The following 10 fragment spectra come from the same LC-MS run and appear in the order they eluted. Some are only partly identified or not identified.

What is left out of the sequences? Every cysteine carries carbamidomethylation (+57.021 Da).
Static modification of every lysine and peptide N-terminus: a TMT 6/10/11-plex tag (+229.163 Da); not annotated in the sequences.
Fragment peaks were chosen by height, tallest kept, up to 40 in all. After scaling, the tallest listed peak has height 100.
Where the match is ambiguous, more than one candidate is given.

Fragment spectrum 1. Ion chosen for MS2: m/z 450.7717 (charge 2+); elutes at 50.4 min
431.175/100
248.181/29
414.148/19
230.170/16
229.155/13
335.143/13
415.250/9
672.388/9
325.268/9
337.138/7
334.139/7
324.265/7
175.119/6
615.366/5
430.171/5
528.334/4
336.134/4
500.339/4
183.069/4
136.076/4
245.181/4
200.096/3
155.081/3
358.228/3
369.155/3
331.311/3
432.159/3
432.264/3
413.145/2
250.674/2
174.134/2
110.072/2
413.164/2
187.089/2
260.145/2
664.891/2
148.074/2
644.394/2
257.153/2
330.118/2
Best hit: QGISGPL
Probability: 0.90
Annotation: 229.155: y2 | 230.170: whole tag | 358.228: b1 | 415.250: b2 | 500.339: a3 | 528.334: b3 | 615.366: b4 | 644.394: a5 | 672.388: b5

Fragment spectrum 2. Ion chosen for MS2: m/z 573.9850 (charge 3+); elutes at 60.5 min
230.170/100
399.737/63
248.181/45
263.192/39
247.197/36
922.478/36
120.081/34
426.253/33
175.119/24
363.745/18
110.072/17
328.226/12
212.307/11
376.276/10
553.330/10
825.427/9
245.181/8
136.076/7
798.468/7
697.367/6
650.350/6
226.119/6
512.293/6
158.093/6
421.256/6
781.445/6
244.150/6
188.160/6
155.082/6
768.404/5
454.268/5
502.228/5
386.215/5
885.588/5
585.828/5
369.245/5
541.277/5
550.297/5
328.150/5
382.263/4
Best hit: RPSLDPGAFEVFR
Probability: 0.99
Annotation: 120.081: immonium F | 158.093: y1-NH3 | 175.119: y1 | 226.119: int(PGA) | 230.170: whole tag | 399.737: b5++ | 421.256: y3 | 502.228: int(PGAFE) | 512.293: b8++ | 550.297: y4 | 553.330: b3-NH3 | 585.828: b9++ | 650.350: b10++ | 697.367: y5 | 768.404: y6 | 781.445: b5-NH3 | 798.468: b5 | 825.427: y7 | 922.478: y8

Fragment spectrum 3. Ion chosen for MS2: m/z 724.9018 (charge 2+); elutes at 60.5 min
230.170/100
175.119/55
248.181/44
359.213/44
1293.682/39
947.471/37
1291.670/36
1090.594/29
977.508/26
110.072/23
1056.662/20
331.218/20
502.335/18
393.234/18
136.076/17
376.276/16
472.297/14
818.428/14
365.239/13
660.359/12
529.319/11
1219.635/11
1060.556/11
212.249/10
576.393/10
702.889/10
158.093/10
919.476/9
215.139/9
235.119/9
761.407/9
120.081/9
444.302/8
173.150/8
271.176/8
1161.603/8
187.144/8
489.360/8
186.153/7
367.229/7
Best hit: M[Oxidation]VNQQTLTLR
Probability: 0.65
Annotation: 158.093: y1-NH3 | 175.119: y1 | 230.170: whole tag | 271.176: y2-NH3 | 502.335: y4 | 919.476: a6 | 947.471: b6 | 1060.556: b7 | 1161.603: b8

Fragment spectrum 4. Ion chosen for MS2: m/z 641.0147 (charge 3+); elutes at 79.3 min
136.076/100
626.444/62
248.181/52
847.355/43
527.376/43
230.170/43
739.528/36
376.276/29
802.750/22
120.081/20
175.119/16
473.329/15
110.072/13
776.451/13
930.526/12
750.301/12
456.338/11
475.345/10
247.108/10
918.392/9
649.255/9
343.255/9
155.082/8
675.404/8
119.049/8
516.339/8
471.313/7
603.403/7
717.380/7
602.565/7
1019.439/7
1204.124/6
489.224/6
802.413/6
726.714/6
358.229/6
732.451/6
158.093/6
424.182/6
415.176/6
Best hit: LLAVLYTAPTCGPCR
Probability: 0.99
Annotation: 136.076: immonium Y | 155.082: int(GP) | 158.093: y1-NH3 | 175.119: y1 | 230.170: whole tag | 343.255: b1 | 415.176: y3-NH3 | 424.182: y7++ | 456.338: b2 | 489.224: y4 | 527.376: b3 | 626.444: b4 | 649.255: y5 | 739.528: b5 | 750.301: y6 | 847.355: y7 | 918.392: y8 | 1019.439: y9
Probably co-isolated: QLFGTPGLFEQVK (3+, m/z 641.38): 376.276: y1 | 471.313: b2 | 475.345: y2 | 603.403: y3 | 675.404: b4 | 776.451: b5 | 930.526: b7

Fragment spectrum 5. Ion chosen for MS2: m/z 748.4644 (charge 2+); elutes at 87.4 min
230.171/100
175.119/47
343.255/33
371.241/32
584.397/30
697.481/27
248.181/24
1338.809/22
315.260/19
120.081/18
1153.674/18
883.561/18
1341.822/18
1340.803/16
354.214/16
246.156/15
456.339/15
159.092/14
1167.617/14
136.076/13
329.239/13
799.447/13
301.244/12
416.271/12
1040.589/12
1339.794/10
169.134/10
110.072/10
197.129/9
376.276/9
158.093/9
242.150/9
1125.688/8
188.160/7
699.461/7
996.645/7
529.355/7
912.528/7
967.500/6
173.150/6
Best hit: LLQIWIEPVR
Probability: 0.99
Annotation: 158.093: y1-NH3 | 159.092: immonium W | 169.134: int(PV-CO) | 175.119: y1 | 197.129: int(PV) | 230.171: whole tag | 242.150: int(LQ) | 315.260: a1 | 343.255: b1 | 354.214: y3-NH3 | 371.241: y3 | 456.339: b2 | 584.397: b3 | 697.481: b4 | 799.447: y6 | 883.561: b5 | 912.528: y7 | 996.645: b6 | 1040.589: y8 | 1125.688: b7 | 1153.674: y9
Probably co-isolated: VSILGFGAFEAR (2+, m/z 748.43): 246.156: y2 | 416.271: b2 | 529.355: b3 | 699.461: b5 | 967.500: y9 | 1167.617: y11

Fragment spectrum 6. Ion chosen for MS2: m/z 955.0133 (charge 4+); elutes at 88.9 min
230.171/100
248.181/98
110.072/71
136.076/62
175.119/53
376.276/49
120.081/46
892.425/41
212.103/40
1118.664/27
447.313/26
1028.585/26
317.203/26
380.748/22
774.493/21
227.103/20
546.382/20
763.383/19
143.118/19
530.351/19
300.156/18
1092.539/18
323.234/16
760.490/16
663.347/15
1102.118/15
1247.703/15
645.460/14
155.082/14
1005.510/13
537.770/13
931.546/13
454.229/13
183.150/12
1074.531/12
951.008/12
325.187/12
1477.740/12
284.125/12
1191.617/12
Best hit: SPEGYEISVATNHFGHFLLCNLLLDDLKR
Probability: 0.90
Annotation: 110.072: immonium H | 120.081: immonium F | 136.076: immonium Y | 175.119: y1 | 227.103: int(PE) | 230.171: whole tag | 284.125: int(PEG) | 317.203: b1 | 323.234: y3++ | 380.748: y4++ | 645.460: y3 | 760.490: y4 | 763.383: b5 | 892.425: b6 | 931.546: y13++ | 1005.510: b7 | 1028.585: y15++ | 1074.531: b8-H2O | 1092.539: b8 | 1102.118: y16++ | 1191.617: b9 | 1477.740: b12

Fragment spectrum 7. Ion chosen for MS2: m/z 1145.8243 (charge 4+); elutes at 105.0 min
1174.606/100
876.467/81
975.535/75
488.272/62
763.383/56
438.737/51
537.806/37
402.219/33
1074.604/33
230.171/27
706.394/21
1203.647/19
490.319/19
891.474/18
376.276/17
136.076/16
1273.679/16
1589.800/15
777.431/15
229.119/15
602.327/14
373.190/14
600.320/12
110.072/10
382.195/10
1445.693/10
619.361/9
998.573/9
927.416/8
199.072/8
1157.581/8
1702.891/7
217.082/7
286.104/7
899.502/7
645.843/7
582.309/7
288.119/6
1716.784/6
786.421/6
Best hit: GDPTYLVVESSEAIGDYGINAVCTHLGCVVPWNASENK
Probability: 0.90
Annotation: 110.072: immonium H | 136.076: immonium Y | 199.072: int(ES-H2O) | 217.082: int(ES) | 229.119: int(VE) | 230.171: whole tag | 288.119: int(SEA) | 376.276: y1 | 402.219: b2 | 490.319: y2 | 582.309: b4-H2O | 600.320: b4 | 619.361: y3 | 706.394: y4 | 763.383: b5 | 777.431: y5 | 876.467: b6 | 891.474: y6 | 975.535: b7 | 1074.604: b8 | 1157.581: y8-NH3 | 1174.606: y8 | 1203.647: b9 | 1273.679: y9 | 1445.693: y24++ | 1589.800: y12 | 1702.891: y13

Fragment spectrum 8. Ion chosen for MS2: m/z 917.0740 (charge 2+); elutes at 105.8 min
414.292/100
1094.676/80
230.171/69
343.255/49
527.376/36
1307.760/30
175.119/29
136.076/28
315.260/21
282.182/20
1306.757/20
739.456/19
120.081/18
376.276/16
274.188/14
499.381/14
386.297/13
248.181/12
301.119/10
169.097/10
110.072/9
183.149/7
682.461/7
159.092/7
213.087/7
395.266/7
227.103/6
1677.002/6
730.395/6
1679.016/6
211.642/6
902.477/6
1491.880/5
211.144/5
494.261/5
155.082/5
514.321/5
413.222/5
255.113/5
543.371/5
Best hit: LAIPDPIAMPALLLR
Probability: 0.90
Annotation: 169.097: int(PA) | 175.119: y1 | 183.149: int(IP-CO) | 211.144: int(IP) | 213.087: int(PD) | 230.171: whole tag | 282.182: int(AIP) | 315.260: a1 | 343.255: b1 | 386.297: a2 | 395.266: int(PALL) | 413.222: int(PIAM) | 414.292: b2 | 494.261: int(PDPIA) | 499.381: a3 | 527.376: b3 | 682.461: y6 | 739.456: b5 | 1094.676: y10 | 1306.757: y12 | 1307.760: y12 13C

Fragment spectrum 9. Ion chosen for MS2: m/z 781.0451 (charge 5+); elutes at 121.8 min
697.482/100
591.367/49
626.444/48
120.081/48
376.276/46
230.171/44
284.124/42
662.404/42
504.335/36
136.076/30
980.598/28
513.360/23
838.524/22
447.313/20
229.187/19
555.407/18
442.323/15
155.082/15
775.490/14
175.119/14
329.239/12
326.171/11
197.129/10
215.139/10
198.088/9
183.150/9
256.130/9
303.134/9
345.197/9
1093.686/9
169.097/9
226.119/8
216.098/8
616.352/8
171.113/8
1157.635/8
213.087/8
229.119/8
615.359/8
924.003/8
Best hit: VLLAAPGEITETDVDLAAASGAVIVGFNTTLASGAK
Probability: 0.90
Annotation: 120.081: immonium F | 155.082: int(PG) | 169.097: int(AP) | 171.113: int(AV) | 197.129: int(IT-H2O) | 198.088: int(NT-H2O) | 215.139: int(IT) | 216.098: int(NT) | 226.119: int(APG) | 229.119: int(DL) | 230.171: whole tag | 284.124: int(PGE) | 329.239: b1 | 376.276: y1 | 442.323: b2 | 447.313: y2 | 504.335: y3 | 555.407: b3 | 591.367: y4 | 626.444: b4 | 662.404: y5 | 697.482: b5 | 775.490: y6 | 980.598: b8 | 1093.686: b9

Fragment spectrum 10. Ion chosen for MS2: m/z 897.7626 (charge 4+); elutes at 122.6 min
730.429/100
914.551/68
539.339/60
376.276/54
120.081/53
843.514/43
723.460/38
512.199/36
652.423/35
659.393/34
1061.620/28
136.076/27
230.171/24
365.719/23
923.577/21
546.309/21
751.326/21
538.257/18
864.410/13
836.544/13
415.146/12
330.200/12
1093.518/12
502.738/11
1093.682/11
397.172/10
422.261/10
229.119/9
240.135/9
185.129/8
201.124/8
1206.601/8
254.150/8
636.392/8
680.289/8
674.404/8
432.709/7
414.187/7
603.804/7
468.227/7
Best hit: SQTLAIAFPPSDDPAAIASAIVEGISLALYK
Probability: 0.90
Annotation: 120.081: immonium F | 136.076: immonium Y | 185.129: int(LA) | 201.124: int(IS) | 229.119: int(VE) | 230.171: whole tag | 240.135: int(PAA) | 376.276: y1 | 397.172: int(PPSD) | 415.146: int(PSDD) | 512.199: int(PPSDD) | 539.339: y2 | 546.309: b3 | 652.423: y3 | 659.393: b4 | 723.460: y4 | 730.429: b5 | 836.544: y5 | 843.514: b6 | 914.551: b7 | 923.577: y6 | 1061.620: b8 | 1093.682: y8

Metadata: The sample is from Synechococcus elongatus PCC 7942 = FACHB-805. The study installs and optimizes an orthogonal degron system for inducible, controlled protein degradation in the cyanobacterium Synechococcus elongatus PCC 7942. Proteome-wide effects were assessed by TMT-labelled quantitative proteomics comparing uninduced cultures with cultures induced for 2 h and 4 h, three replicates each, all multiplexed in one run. Recorded for this sample: strain: PCC 7942; method: TMT labelling, nanoLC-MS/MS Q Exactive HF-X, HCD DDA; mixed conditions: uninduced, 2 h induced, 4 h induced degron system (3 replicates each). Protease for the digest: trypsin.